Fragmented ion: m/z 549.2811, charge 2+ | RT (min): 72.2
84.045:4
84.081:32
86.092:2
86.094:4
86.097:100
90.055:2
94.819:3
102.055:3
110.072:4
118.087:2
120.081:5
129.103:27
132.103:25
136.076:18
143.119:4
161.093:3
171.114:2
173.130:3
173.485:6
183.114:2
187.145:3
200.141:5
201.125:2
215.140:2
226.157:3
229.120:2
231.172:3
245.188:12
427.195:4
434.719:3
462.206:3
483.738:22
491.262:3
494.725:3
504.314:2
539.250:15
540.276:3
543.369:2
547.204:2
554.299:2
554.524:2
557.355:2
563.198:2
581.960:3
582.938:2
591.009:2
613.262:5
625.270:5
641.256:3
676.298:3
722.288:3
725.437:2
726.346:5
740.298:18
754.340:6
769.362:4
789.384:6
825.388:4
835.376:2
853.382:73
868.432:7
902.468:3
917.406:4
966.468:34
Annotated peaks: 132.103 (y1 +L); 245.188 (y2 +L); 200.141 (b2 +KA); 462.206 (b4 +M(ox)D); 625.270 (b5 +Y); 740.298 (b6 +D); 853.382 (b7 +L); 427.195 (b7++); 966.468 (b8 +L); 483.738 (b8++); 183.114 (b2-NH3); 676.298 (b6-CH4SO); 722.288 (b6-H2O); 789.384 (b7-CH4SO); 835.376 (b7-H2O); 902.468 (b8-CH4SO); 825.388 (a7); 540.276 (p-H2O++); 201.125 (int(DL-CO)); 229.120 (int(DL)); 84.081 (K-NH3 immonium); 86.097 (L/I immonium); 136.076 (Y immonium)
Matches:
* KAM(ox)DYDLLL, confident
Elemental formula: C49H80N10O16S
Precursor error: +0.2 ppm
Intensity explained: 69%
Backbone bonds with an ion: 6 of 8
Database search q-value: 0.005
Measured neutral mass: 1096.548 Da
Order taken from the database: K1-A2, M3-D4

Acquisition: The sample material stems from Homo sapiens. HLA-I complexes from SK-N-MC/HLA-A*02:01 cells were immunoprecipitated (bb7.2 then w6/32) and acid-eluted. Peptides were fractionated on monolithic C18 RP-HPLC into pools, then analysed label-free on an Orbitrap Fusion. Sample details: run type: fraction series; strain: SK-N-MC expressing HLA-A*02:01; material: cells; health: Ewing sarcoma; treatment: interferon gamma; dose: 100 IU/mL; time: 24 h; extract: HLA class I peptides (bb7.2 immunoprecipitation); fraction: 9. No protease step here; the peptides were measured undigested. MS/MS on Orbitrap Fusion, fragmentation by HCD.